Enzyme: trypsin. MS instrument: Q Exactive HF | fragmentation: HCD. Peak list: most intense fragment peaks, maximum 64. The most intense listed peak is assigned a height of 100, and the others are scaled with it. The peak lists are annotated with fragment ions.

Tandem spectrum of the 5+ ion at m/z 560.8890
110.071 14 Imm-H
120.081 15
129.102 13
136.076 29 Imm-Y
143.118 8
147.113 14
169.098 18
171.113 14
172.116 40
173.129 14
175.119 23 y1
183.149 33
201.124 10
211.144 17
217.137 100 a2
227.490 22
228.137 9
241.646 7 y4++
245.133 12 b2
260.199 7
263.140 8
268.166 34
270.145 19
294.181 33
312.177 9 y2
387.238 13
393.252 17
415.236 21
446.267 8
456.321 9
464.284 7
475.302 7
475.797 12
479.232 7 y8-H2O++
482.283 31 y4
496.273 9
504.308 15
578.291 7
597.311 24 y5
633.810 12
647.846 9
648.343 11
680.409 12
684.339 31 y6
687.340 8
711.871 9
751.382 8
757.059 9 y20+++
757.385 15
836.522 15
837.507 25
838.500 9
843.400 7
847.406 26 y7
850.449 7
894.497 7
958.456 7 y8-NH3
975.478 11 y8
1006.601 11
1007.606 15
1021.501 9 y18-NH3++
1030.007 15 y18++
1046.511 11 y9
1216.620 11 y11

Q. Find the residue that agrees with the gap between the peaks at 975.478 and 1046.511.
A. The residue matching the gap of 71.033 is alanine (A), residue mass 71.037.

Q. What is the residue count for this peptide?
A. 25 amino acid residues.

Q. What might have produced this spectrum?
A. MISSLPIEADKYHVGLAQYSDGLHR (99%)

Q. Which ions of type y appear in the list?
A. y1, y2, y4, y5, y6, y7, y8, y9, y11, y18 and y20.